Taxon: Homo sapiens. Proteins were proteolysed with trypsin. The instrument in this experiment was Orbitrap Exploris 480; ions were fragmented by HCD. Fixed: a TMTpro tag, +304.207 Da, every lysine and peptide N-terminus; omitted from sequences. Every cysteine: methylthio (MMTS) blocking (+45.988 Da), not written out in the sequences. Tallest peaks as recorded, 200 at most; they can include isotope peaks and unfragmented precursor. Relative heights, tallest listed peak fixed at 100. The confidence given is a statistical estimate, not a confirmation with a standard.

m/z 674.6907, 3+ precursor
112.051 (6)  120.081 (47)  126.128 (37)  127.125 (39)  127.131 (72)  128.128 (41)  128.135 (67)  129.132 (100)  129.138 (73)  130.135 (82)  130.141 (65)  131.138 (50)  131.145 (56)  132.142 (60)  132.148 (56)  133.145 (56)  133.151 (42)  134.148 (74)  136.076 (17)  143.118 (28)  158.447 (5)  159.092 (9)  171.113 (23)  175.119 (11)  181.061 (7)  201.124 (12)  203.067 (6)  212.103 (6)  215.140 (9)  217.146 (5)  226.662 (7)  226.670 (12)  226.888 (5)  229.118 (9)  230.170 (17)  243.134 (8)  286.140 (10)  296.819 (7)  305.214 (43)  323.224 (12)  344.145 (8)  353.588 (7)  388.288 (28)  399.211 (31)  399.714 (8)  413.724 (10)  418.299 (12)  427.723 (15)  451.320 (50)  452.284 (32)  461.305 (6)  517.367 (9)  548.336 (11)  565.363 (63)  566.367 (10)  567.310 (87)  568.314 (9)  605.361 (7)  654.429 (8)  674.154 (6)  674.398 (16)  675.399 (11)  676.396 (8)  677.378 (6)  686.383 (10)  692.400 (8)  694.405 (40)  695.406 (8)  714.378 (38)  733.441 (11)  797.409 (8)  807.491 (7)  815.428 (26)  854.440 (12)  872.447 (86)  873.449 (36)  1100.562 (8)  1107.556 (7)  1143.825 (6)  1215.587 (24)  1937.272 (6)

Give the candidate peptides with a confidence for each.
FDFTGIDDLENK, probability 0.99

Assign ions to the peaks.
tag reporter (129.13), b2 (567.31), b5 (872.45), tag reporter (130.14), tag reporter (134.15), tag reporter (129.14), tag reporter (127.13), tag reporter (128.14), tag reporter (130.14), y2 (565.36), tag reporter (132.14), tag reporter (132.15), tag reporter (133.15), tag reporter (131.15), y1 (451.32), tag reporter (131.14), F immonium (120.08), cleaved tag (305.21), tag reporter (133.15), tag reporter (128.13), y3 (694.41), tag reporter (127.13), b3 (714.38), tag reporter (126.13), b5 isotope (873.45), b1 (452.28), internal GI-CO (143.12), b4 (815.43), b8 (1215.59), internal GI (171.11), internal ID-CO (201.12), b5-H2O (854.44), y2-NH3 (548.34), y2 isotope (566.37), internal GID (286.14), a3 (686.38), internal LE-CO (215.14), internal ID (229.12), b2 isotope (568.31), y3-H2O (676.40), y3 isotope (695.41), internal LE (243.13), b7 (1100.56), internal IDD (344.15), b4-H2O (797.41), y4 (807.49), y3-NH3 (677.38)

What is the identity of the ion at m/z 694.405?
m/z 694.405: y3, the last 3 residues (ENK), charge 1+.

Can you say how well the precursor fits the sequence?
m/z calculated: 674.6940. Resulting error: -4.9 ppm.